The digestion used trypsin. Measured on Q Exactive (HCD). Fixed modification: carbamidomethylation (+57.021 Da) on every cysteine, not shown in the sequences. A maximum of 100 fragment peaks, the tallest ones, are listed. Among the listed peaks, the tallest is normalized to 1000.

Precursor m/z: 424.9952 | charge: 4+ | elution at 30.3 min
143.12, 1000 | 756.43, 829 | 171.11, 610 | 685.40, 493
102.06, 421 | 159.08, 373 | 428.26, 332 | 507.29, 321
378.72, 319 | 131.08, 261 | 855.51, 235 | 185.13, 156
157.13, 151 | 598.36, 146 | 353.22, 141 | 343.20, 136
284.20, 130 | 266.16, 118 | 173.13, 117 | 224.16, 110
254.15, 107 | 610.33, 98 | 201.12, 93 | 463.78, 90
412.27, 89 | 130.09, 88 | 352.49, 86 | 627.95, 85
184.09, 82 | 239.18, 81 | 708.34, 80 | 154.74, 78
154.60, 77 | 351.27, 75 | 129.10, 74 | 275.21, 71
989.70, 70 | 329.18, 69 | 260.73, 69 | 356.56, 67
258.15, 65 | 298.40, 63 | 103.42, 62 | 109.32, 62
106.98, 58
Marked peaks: y2 275.21, y3 412.27, y5 598.36, y6 685.40, y6^2+ 343.20, y7 756.43, y7^2+ 378.72, y8 855.51, y8^2+ 428.26, y9^2+ 463.78, y10^2+ 507.29, b2 171.11, b3 284.20, y1-H2O 129.10, y1-NH3 130.09, a2 143.12, int. AS-CO 131.08, int. LA-CO 157.13, int. AS 159.08, int. SL-CO 173.13, int. LA 185.13, int. SL 201.12, int. SAV 258.15, int. HK 266.16, int. SAVA 329.18, imm(E) 102.06
Top hit: AVLASLESAVASSVHKK
Probability: 99%
PTMs: none
Chemical formula: C74H129N21O24
Calculated monoisotopic mass: 1695.9519 Da
Error: -0.1 ppm
Intensity explained: 81%
Bond coverage: 10 of 16
Measured neutral mass: 1695.952 Da